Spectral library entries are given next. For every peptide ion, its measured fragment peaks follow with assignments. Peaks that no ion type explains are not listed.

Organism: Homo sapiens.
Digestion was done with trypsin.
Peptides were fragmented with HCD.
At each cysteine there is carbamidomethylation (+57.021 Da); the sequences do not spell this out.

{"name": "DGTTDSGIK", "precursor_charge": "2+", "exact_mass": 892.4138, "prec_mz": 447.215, "msms": [[74.061, 75, "imm. T"], [84.082, 88, "imm. K-NH3"], [86.097, 100, "imm. L/I"], [88.040, 65, "a1"], [129.103, 68, "y1-H2O"], [130.087, 57, "y1-NH3"], [145.061, 36, "a2"], [147.113, 100, "y1"], [173.056, 33, "b2"], [260.198, 15, "y2"], [274.104, 12, "b3"], [380.696, 36, "y8-H2O 2+"], [404.252, 42, "y4"], [519.279, 40, "y5"], [620.328, 52, "y6"]]}
Match probability: 0.99

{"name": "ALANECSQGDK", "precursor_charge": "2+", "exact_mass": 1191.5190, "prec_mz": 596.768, "msms": [[84.045, 4, "imm. E-H2O"], [84.082, 16, "imm. K-NH3"], [86.097, 52, "imm. L/I"], [87.056, 2, "imm. N"], [88.040, 2, "imm. D"], [101.072, 3, "imm. Q"], [102.056, 3, "imm. E"], [129.103, 15, "y1-H2O"], [130.087, 7, "y1-NH3"], [147.113, 15, "y1"], [157.134, 100, "a2"], [158.093, 3, "internal AN-CO"], [185.129, 66, "b2"], [186.088, 9, "internal AN"], [216.099, 4, "internal SQ"], [226.083, 2, "internal NE-H2O"], [244.094, 5, "internal NE"], [256.166, 8, "b3"], [262.142, 4, "y2"], [315.132, 7, "internal ANE"], [319.162, 14, "y3"], [353.183, 3, "b4-NH3"], [429.214, 2, "y4-H2O"], [430.197, 4, "y4-NH3"], [447.223, 4, "y4"], [469.190, 2, "y8 2+"], [534.254, 18, "y5"], [588.261, 2, "p-NH3 2+"], [694.285, 26, "y6"], [805.312, 5, "y7-H2O"], [823.329, 18, "y7"], [920.343, 4, "y8-NH3"], [937.369, 25, "y8"], [991.374, 7, "y9-NH3"], [1008.407, 38, "y9"]]}
Match probability: 0.99